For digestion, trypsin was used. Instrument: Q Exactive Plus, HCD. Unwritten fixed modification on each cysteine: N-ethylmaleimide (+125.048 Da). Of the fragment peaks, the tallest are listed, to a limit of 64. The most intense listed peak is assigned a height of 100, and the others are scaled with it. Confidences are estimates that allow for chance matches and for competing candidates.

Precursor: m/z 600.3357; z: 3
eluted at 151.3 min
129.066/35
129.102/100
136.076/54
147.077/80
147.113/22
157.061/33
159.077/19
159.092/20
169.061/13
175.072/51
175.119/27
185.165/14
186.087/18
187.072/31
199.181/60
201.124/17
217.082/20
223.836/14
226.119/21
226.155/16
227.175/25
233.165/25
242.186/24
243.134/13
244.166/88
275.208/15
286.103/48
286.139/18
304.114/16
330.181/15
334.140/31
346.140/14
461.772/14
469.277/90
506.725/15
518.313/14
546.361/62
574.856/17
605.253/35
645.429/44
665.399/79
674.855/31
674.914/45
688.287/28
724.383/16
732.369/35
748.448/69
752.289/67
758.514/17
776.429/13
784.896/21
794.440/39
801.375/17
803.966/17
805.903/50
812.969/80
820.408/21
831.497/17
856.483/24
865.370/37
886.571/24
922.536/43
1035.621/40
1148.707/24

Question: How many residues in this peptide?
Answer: It contains 16 residues.

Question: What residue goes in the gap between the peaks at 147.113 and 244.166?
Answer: The gap equals 97.053 and corresponds to proline (P), which has a residue mass of 97.053.

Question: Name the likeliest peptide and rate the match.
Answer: SSEFSIILKEPVPQPK
Estimated confidence: very strong

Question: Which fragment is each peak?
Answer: y1 at 147.113; y2 at 244.166; y4 at 469.277; y6 at 665.399; y7 at 794.440; y8 at 922.536; y8^2+ at 461.772; y9 at 1035.621; y9^2+ at 518.313; y10 at 1148.707; y10^2+ at 574.856; y12^2+ at 674.914; y13^2+ at 748.448; y14^2+ at 812.969; y15^2+ at 856.483; b2 at 175.072; b3 at 304.114; y1-H2O at 129.102; y2-H2O at 226.155; y7-H2O at 776.429; y14-H2O^2+ at 803.966; b2-H2O at 157.061; b3-H2O at 286.103; a2 at 147.077; internal II-CO at 199.181; internal SI at 201.124; internal SE at 217.082; internal PQ at 226.119; internal II at 227.175; internal LK at 242.186

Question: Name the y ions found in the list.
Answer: y1, y2, y4, y6, y7, y8, y9, y10, y12, y13, y14 and y15.

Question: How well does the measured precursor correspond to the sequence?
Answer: The expected m/z is 600.3365, making the error -1.3 ppm.

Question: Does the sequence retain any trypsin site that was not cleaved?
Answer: 1 in total, after K9.

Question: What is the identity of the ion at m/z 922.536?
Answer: Ion: y8. m/z: 922.536. Corresponds to the last 8 residues (KEPVPQPK), charge 1+.